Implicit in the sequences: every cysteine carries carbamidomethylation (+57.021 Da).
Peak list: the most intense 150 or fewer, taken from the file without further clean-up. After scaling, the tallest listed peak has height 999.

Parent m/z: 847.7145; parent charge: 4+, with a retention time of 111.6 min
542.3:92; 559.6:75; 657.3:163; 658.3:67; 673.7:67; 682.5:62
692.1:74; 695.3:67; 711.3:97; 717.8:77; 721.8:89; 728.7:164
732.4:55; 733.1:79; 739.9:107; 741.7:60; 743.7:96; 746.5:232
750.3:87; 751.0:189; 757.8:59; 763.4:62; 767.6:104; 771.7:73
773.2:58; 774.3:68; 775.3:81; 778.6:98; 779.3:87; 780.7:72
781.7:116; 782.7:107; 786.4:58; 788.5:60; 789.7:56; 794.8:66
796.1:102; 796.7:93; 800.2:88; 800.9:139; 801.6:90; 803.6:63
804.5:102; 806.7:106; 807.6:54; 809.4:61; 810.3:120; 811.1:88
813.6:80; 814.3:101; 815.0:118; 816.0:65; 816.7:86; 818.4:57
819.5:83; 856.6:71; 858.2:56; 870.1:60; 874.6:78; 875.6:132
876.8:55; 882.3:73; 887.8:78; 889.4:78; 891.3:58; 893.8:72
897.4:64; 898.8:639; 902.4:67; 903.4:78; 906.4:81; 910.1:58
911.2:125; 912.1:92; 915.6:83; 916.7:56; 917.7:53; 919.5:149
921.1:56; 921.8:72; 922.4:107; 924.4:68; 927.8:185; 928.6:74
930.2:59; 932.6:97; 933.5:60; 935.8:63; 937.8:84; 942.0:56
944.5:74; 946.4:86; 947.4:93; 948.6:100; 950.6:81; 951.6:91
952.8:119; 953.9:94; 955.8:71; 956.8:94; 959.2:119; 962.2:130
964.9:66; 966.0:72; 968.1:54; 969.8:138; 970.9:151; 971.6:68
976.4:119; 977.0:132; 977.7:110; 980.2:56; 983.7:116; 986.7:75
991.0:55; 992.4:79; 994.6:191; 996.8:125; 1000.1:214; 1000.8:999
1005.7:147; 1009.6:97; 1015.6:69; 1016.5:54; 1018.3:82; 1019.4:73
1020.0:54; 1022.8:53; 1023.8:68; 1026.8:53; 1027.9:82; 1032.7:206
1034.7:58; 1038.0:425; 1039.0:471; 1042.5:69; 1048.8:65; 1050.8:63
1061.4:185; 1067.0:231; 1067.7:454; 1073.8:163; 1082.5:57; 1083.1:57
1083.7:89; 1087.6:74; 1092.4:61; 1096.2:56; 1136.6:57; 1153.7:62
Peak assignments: 856.6 is b8; 898.8 is b25³⁺; 950.6 is y10; 969.8 is b9; 1038.0 is b29³⁺; 1073.8 is b20²⁺
ID: DQKAVDAKLLPAIKAIPNMKEYLAASFALSNG
Assignment confidence: 0.99
Also possible: none in contention
Mods: none | Formula: C153H251N39O45S | Calculated mass: 3386.8272 Da | Measured neutral mass: 3386.829 Da | Order taken from the database: D1-K8, L10-K20, E21-Y22, L23-A25, S26-L29, S30-G32

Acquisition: This one is from Schizosaccharomyces pombe OY26. Cells lysed in RIPA with protease inhibitors, short in-gel run on 4-12% Bis-Tris gel, reduction/alkylation, in-gel digestion (AspN or GluC, 16 h), C18 StageTip desalting; nanoLC C18 110 min gradient, Orbitrap Elite, top-20 CID in ion trap. The protein sample was treated with Asp-N for digestion. Mass spectrometer LTQ Orbitrap Elite, fragmentation CID. MS2 resolution: low (0.5 m/z tolerance).